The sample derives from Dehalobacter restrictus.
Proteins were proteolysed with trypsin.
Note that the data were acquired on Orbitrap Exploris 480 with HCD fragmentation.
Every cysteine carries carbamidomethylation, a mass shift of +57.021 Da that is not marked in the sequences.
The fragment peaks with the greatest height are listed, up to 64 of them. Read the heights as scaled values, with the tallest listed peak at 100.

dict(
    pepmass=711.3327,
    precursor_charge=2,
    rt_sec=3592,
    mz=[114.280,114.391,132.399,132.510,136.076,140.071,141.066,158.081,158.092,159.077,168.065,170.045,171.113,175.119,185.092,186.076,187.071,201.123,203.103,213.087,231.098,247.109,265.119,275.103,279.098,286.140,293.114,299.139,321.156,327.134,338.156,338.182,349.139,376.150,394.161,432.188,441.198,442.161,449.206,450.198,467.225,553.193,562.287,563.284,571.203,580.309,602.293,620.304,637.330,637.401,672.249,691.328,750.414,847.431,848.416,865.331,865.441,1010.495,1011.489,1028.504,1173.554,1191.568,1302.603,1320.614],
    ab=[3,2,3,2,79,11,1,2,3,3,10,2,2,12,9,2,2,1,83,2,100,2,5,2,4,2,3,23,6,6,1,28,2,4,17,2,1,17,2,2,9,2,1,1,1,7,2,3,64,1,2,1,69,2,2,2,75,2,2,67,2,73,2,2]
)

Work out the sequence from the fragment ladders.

The precursor at m/z 711.3327, charge 2+, has a neutral mass of 1420.651 Da.

Stepping through the y ions from the C-terminus, beginning from water plus a proton (19.018):
y1 175.119: +156.101 = R
y2 338.182: +163.063 = Y
y3 467.225: +129.043 = E
y4 580.309: +113.084 = L/I
y5 637.330: +57.021 = G
y6 750.414: +113.084 = L/I
y7 865.441: +115.027 = D
y8 1028.504: +163.063 = Y
y9 1191.568: +163.064 = Y
y10 1320.614: +129.046 = E
MH+ exceeds the last y ion by 101.04, corresponding to T

We read the b series from the N-terminus, starting from a proton (1.007):
b2 231.098: +230.091 = tentatively E + T, or M + V, order unknown
b3 394.161: +163.063 = Y
b5 672.249: +278.088 = tentatively D + Y, or M + M(+15.99), order unknown

Record: peptide TEYYDLGLEYR, matched; mass 1420.651 Da, calculated. Caveat: nothing in these steps tells L from I.

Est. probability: 99%
Ions assigned: 175.119 -> y1 | 338.182 -> y2 | 467.225 -> y3 | 580.309 -> y4 | 637.330 -> y5 | 750.414 -> y6 | 865.441 -> y7 | 1028.504 -> y8 | 1191.568 -> y9 | 1320.614 -> y10 | 231.098 -> b2 | 394.161 -> b3 | 672.249 -> b5 | 158.092 -> y1-17 | 321.156 -> y2-17 | 450.198 -> y3-17 | 563.284 -> y4-17 | 620.304 -> y5-17 | 847.431 -> y7-18 | 848.416 -> y7-17 | 1010.495 -> y8-18 | 1173.554 -> y9-18 | 1302.603 -> y10-18 | 213.087 -> b2-18 | 376.150 -> b3-18 | 203.103 -> a2 | 171.113 -> internal LG | 265.119 -> internal EY-28 | 275.103 -> internal EY-18 | 279.098 -> internal YD | 286.140 -> internal DLG | 293.114 -> internal EY | 299.139 -> internal YY-28 | 327.134 -> internal YY | 442.161 -> internal YYD | 449.206 -> internal YDLG | 571.203 -> internal EYYD | 136.076 -> immonium Y